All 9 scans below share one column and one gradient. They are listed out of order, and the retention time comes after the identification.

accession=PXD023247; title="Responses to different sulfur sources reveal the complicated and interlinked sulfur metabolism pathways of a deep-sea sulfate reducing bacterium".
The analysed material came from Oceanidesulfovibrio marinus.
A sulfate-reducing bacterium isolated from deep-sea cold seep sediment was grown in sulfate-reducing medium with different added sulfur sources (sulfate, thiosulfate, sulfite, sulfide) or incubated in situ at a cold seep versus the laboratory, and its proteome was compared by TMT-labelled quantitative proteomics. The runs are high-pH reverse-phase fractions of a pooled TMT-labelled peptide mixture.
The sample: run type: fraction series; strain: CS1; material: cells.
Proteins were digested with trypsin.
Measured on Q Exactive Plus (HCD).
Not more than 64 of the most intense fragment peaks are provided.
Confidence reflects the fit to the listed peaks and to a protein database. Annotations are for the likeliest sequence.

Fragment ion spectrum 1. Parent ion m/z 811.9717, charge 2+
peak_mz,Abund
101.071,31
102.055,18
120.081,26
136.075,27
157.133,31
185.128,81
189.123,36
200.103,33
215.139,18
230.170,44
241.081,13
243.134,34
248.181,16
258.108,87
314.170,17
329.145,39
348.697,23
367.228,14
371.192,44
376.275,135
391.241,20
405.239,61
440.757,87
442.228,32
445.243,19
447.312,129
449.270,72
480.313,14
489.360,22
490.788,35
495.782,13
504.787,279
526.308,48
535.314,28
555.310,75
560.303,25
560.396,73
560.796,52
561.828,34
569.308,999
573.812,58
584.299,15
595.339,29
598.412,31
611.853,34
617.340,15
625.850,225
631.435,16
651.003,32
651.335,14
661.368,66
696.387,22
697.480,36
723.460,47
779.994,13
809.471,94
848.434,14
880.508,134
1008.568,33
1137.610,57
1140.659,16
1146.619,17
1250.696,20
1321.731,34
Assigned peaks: 101.071 -> Imm-Q | 102.055 -> Imm-E | 157.133 -> int. LA-CO | 185.128 -> int. LA | 189.123 -> y_2 | 200.103 -> int. AQ | 215.139 -> int. TL | 230.170 -> whole tag | 243.134 -> int. EL | 258.108 -> int. QE | 314.170 -> int. ELA | 329.145 -> int. AQE | 367.228 -> b_1 | 371.192 -> int. QEL | 440.757 -> b_6^2 | 442.228 -> int. LAQE | 480.313 -> b_2 | 495.782 -> b_7-H2O^2 | 504.787 -> b_7^2 | 560.303 -> b_8-H2O^2 | 560.796 -> b_8-NH3^2 | 569.308 -> b_8^2 | 595.339 -> b_3 | 617.340 -> b_9-NH3^2 | 625.850 -> b_9^2 | 661.368 -> b_10^2 | 696.387 -> b_4 | 809.471 -> b_5 | 880.508 -> b_6 | 1008.568 -> b_7 | 1137.610 -> b_8 | 1250.696 -> b_9 | 1321.731 -> b_10
Peptide call: [TMT6plex]-HLDTLAQELAIAV
How sure: secure, 99%
RT: 53.5 min

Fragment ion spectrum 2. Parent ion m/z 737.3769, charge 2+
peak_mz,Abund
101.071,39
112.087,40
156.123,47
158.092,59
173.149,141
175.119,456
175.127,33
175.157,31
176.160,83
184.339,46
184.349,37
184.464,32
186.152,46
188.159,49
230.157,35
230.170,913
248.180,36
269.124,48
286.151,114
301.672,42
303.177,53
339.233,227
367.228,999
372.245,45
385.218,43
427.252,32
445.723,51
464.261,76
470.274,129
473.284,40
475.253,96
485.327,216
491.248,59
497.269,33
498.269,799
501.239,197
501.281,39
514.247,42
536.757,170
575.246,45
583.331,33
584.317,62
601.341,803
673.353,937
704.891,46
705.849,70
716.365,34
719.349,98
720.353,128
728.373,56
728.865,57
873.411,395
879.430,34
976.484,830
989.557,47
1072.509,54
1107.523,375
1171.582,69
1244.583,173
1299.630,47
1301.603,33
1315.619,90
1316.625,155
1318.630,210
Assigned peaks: 101.071 -> Imm-Q | 112.087 -> Imm-R-NH3 | 158.092 -> y_1-NH3 | 175.119 -> y_1 | 230.170 -> whole tag | 286.151 -> y_2-NH3 | 303.177 -> y_2 | 339.233 -> a_1 | 367.228 -> b_1 | 385.218 -> y_3-NH3 | 470.274 -> a_2 | 473.284 -> y_4 | 498.269 -> b_2 | 501.239 -> b_6^2 | 536.757 -> b_7^2 | 575.246 -> int. PYDQA | 584.317 -> y_5-NH3 | 601.341 -> y_5 | 716.365 -> y_6 | 728.373 -> precursor-H2O^2 | 728.865 -> precursor-NH3^2 | 873.411 -> b_5 | 879.430 -> y_7 | 976.484 -> y_8 | 1072.509 -> b_7 | 1107.523 -> y_9 | 1171.582 -> b_8 | 1299.630 -> b_9
Peptide call: [TMT6plex]-HMPYDQAVQR
How sure: secure, 99%
RT: 15.8 min

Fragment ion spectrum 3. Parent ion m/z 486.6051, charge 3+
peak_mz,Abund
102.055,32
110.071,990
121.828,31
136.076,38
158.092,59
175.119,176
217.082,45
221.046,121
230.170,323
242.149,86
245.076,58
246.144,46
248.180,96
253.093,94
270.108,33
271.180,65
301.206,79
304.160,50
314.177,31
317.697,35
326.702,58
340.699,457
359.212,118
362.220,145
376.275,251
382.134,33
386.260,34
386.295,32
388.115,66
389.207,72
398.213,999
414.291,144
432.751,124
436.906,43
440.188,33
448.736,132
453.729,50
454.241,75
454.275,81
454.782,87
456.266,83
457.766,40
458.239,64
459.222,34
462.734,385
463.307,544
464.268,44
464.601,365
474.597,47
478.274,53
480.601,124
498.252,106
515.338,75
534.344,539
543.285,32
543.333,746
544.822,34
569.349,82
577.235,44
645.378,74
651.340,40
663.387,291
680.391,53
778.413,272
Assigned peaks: 102.055 -> Imm-E | 110.071 -> Imm-H | 217.082 -> int. DE-CO | 230.170 -> whole tag | 245.076 -> int. DE | 253.093 -> int. HD | 301.206 -> b_1 | 340.699 -> b_4^2 | 376.275 -> y_1 | 382.134 -> int. EHD | 386.295 -> a_2 | 389.207 -> b_5-H2O^2 | 398.213 -> b_5^2 | 414.291 -> b_2 | 453.729 -> b_6-H2O^2 | 458.239 -> y_6^2 | 462.734 -> b_6^2 | 463.307 -> y_2 | 480.601 -> precursor-H2O^3 | 498.252 -> b_7^2 | 515.338 -> a_3 | 534.344 -> y_3 | 543.333 -> b_3 | 645.378 -> y_4-H2O | 663.387 -> y_4 | 680.391 -> b_4 | 778.413 -> y_5
Peptide call: [TMT6plex]-ALEHDEASK[TMT6plex]
How sure: secure, 99%
RT: 13.0 min

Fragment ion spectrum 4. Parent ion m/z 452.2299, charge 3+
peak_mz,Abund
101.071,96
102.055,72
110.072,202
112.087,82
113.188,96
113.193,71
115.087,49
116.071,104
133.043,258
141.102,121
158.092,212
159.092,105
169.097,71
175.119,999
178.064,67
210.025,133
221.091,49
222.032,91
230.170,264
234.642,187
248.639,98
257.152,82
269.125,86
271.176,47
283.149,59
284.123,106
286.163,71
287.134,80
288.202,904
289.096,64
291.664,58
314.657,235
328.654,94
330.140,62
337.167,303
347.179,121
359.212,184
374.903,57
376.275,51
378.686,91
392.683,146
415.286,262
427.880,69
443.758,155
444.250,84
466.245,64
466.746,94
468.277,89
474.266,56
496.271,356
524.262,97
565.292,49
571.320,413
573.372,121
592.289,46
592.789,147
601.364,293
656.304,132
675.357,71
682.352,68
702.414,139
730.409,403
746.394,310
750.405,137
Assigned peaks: 101.071 -> Imm-Q | 102.055 -> Imm-E | 110.072 -> Imm-H | 112.087 -> Imm-R-NH3 | 133.043 -> Imm-C(cam) | 141.102 -> int. PA-CO | 158.092 -> y_1-NH3 | 169.097 -> int. PA | 175.119 -> y_1 | 230.170 -> whole tag | 248.639 -> b_2^2 | 271.176 -> y_2-NH3 | 284.123 -> int. PAD | 286.163 -> y_5^2 | 288.202 -> y_2 | 289.096 -> int. C[Carbamidomethyl]Q | 328.654 -> b_3^2 | 359.212 -> b_1 | 392.683 -> b_4^2 | 468.277 -> a_2 | 474.266 -> y_4 | 496.271 -> b_2 | 571.320 -> y_5 | 656.304 -> b_3 | 682.352 -> y_6-NH3
Peptide call: [TMT6plex]-EHC[Carbamidomethyl]QPADLR
How sure: secure, 99%
RT: 9.4 min

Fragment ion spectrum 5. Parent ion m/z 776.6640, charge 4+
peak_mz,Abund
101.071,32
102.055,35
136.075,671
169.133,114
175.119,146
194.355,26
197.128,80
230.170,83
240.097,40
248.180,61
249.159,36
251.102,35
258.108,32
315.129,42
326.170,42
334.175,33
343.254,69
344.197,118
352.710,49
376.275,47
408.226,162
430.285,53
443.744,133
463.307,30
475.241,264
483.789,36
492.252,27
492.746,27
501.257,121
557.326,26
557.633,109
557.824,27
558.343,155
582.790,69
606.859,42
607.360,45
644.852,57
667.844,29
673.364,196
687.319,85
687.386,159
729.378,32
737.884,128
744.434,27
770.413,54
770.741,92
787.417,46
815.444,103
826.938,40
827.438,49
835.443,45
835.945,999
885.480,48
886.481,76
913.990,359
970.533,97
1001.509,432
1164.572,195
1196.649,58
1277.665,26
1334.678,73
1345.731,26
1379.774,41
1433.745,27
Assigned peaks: 101.071 -> Imm-Q | 102.055 -> Imm-E | 136.075 -> Imm-Y | 169.133 -> int. VP-CO | 175.119 -> y_1 | 197.128 -> int. VP | 230.170 -> whole tag | 240.097 -> int. QE-H2O | 258.108 -> int. QE | 315.129 -> int. QAD | 326.170 -> int. PVE | 334.175 -> int. YIG | 343.254 -> b_1 | 430.285 -> b_2 | 475.241 -> y_3 | 557.633 -> y_12^3 | 558.343 -> b_3 | 644.852 -> y_8^2 | 673.364 -> y_9^2 | 687.319 -> y_5 | 687.386 -> b_4 | 729.378 -> y_10-NH3^2 | 737.884 -> y_10^2 | 787.417 -> y_11^2 | 815.444 -> b_5 | 826.938 -> y_12-H2O^2 | 827.438 -> y_12-NH3^2 | 835.945 -> y_12^2 | 885.480 -> y_13^2 | 886.481 -> b_6 | 913.990 -> y_14^2 | 970.533 -> y_15^2 | 1001.509 -> b_7 | 1164.572 -> b_8 | 1277.665 -> b_9 | 1334.678 -> b_10 | 1345.731 -> y_9 | 1433.745 -> b_11
Peptide call: [TMT6plex]-LSQEQADYIGVPVEGPFK[TMT6plex]PDHYR
How sure: secure, 99%
RT: 41.2 min

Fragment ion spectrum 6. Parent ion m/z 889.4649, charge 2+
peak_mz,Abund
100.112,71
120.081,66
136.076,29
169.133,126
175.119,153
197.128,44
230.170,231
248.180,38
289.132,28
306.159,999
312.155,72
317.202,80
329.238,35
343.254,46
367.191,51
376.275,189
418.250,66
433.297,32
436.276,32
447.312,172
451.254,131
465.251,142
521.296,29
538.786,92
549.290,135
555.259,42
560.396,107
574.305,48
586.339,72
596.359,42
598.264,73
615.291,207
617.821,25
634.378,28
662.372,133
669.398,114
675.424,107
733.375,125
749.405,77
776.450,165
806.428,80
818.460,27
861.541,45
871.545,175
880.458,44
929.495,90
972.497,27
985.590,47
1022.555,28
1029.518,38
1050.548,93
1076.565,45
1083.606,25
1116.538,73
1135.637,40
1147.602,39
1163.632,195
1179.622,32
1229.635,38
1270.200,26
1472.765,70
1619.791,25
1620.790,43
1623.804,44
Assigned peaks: 120.081 -> Imm-F | 175.119 -> y_1 | 230.170 -> whole tag | 289.132 -> y_2-NH3 | 306.159 -> y_2 | 317.202 -> b_1 | 418.250 -> b_2 | 521.296 -> a_3 | 549.290 -> b_3 | 598.264 -> y_5-NH3 | 615.291 -> y_5 | 634.378 -> a_4 | 662.372 -> b_4 | 749.405 -> b_5 | 806.428 -> b_6 | 880.458 -> precursor-H2O^2 | 972.497 -> y_8 | 1022.555 -> a_8 | 1029.518 -> y_9 | 1050.548 -> b_8 | 1135.637 -> a_9 | 1163.632 -> b_9 | 1229.635 -> y_11 | 1472.765 -> b_12
Peptide call: [TMT6plex]-STMISGPFLPPDMR
How sure: secure, 99%
RT: 48.3 min

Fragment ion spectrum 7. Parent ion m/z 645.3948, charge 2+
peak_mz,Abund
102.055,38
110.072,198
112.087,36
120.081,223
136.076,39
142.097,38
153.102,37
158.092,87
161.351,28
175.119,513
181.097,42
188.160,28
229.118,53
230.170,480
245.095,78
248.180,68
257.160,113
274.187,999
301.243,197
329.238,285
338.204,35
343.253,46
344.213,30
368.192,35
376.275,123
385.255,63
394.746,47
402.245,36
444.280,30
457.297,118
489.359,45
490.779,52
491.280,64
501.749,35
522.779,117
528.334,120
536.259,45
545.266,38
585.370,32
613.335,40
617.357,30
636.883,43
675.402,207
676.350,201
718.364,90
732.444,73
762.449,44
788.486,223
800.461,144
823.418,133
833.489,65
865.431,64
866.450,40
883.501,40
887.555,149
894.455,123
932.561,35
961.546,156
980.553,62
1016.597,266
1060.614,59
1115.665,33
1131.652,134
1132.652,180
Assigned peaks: 102.055 -> Imm-E | 112.087 -> Imm-R-NH3 | 120.081 -> Imm-F | 158.092 -> y_1-NH3 | 175.119 -> y_1 | 229.118 -> int. VE | 230.170 -> whole tag | 257.160 -> y_2-NH3 | 274.187 -> y_2 | 301.243 -> a_1 | 329.238 -> b_1 | 457.297 -> b_2 | 528.334 -> b_3 | 636.883 -> precursor-NH3^2 | 675.402 -> b_4 | 762.449 -> y_6 | 788.486 -> b_5 | 833.489 -> y_7 | 887.555 -> b_6 | 961.546 -> y_8 | 1016.597 -> b_7 | 1115.665 -> b_8
Peptide call: [TMT6plex]-VQAFIVEVR
How sure: secure, 99%
RT: 43.9 min

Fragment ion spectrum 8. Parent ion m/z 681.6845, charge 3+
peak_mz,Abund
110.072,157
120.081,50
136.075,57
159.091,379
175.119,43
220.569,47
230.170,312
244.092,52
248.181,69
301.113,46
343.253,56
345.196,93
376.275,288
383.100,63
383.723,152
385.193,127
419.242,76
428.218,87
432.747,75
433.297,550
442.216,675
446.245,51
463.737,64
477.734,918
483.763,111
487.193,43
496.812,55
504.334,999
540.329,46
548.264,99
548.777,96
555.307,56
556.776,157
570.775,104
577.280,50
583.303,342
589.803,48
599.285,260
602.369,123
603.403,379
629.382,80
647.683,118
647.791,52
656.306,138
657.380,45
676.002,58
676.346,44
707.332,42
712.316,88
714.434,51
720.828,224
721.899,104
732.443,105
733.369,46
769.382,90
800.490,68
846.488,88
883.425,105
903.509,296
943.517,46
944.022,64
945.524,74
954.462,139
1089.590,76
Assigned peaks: 110.072 -> Imm-H | 159.091 -> Imm-W | 230.170 -> whole tag | 244.092 -> int. NE | 301.113 -> int. GNE | 345.196 -> b_1 | 376.275 -> y_1 | 385.193 -> b_4^2 | 433.297 -> y_2 | 442.216 -> b_5^2 | 446.245 -> b_2 | 477.734 -> b_6^2 | 487.193 -> int. WGNE | 504.334 -> y_3 | 555.307 -> a_3 | 570.775 -> b_7^2 | 583.303 -> b_3 | 599.285 -> b_8^2 | 603.403 -> y_4 | 647.791 -> b_9-NH3^2 | 656.306 -> b_9^2 | 712.316 -> b_10-NH3^2 | 714.434 -> y_5-H2O | 720.828 -> b_10^2 | 732.443 -> y_5 | 769.382 -> b_4 | 846.488 -> y_6 | 883.425 -> b_5 | 903.509 -> y_7 | 954.462 -> b_6 | 1089.590 -> y_8
Peptide call: [TMT6plex]-DTHWNAWGNEVAGK[TMT6plex]
How sure: secure, 99%
RT: 32.3 min

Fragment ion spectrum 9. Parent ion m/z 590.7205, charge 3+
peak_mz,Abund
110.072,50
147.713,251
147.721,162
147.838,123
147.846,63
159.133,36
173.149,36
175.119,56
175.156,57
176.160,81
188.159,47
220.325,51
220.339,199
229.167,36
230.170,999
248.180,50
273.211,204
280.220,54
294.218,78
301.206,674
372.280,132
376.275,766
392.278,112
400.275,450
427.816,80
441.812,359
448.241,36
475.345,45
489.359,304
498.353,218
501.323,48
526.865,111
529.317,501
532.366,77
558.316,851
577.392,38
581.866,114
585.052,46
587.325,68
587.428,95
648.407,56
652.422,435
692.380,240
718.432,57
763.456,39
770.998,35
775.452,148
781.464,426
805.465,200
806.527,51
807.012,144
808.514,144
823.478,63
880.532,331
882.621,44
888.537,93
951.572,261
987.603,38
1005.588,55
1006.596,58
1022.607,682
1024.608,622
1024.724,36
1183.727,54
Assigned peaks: 230.170 -> whole tag | 294.218 -> b_1^2 | 376.275 -> y_1 | 392.278 -> b_3^2 | 441.812 -> b_4^2 | 475.345 -> y_2 | 498.353 -> b_5^2 | 526.865 -> b_6^2 | 532.366 -> y_3 | 587.428 -> b_1 | 648.407 -> b_9^2 | 718.432 -> y_5 | 775.452 -> y_6 | 882.621 -> b_4 | 888.537 -> y_7 | 987.603 -> y_8 | 1183.727 -> y_10
Peptide call: [TMT6plex]-K[TMT6plex]PVVLGEGGVK[TMT6plex]
How sure: secure, 99%
RT: 30.9 min